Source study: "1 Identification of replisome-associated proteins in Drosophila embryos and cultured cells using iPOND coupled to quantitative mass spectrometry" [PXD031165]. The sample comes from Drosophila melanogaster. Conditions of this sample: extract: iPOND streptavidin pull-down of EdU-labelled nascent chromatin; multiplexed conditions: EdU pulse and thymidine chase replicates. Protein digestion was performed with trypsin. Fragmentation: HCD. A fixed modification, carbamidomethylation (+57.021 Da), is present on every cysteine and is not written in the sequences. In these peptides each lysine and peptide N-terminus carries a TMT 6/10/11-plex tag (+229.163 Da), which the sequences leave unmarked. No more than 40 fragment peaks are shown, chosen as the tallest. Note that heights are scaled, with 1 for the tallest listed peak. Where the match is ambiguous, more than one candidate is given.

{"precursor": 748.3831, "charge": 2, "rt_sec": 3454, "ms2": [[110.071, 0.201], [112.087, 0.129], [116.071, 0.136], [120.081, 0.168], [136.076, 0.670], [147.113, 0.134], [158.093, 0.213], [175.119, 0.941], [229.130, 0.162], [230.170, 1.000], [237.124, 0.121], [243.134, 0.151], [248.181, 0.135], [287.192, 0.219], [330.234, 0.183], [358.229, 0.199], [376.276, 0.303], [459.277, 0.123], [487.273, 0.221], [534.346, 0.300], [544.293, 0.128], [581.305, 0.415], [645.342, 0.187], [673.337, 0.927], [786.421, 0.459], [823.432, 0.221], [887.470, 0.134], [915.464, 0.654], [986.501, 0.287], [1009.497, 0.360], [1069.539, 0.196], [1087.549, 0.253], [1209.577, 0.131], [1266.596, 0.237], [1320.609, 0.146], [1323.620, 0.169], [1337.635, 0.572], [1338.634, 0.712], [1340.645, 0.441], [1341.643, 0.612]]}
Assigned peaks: 175.119 y(1), 581.305 y(5), 823.432 y(7), 1009.497 y(9), 1209.577 y(11), 287.192 b(1), 358.229 b(2), 487.273 b(3), 544.293 b(4), 673.337 b(5), 786.421 b(6), 915.464 b(7), 986.501 b(8), 1087.549 b(9), 158.093 y(1)-NH3, 229.130 y(2)-NH3, 1069.539 b(9)-H2O, 330.234 a(2), 459.277 a(3), 645.342 a(5), 887.470 a(7), 243.134 internal EL, 112.087 imm. R-NH3, 136.076 imm. Y, 230.170 cleaved tag
Interpretation: GAEGELEATYAR [99%]
PTMs: only the fixed ones
Mass error: -0.1 ppm
Share of listed intensity explained: 66%
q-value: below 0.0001
From protein: Phosphatidylinositol-3-phosphatase SAC1 (Sac1, Q9W0I6)
Measured neutral mass: 1494.752 Da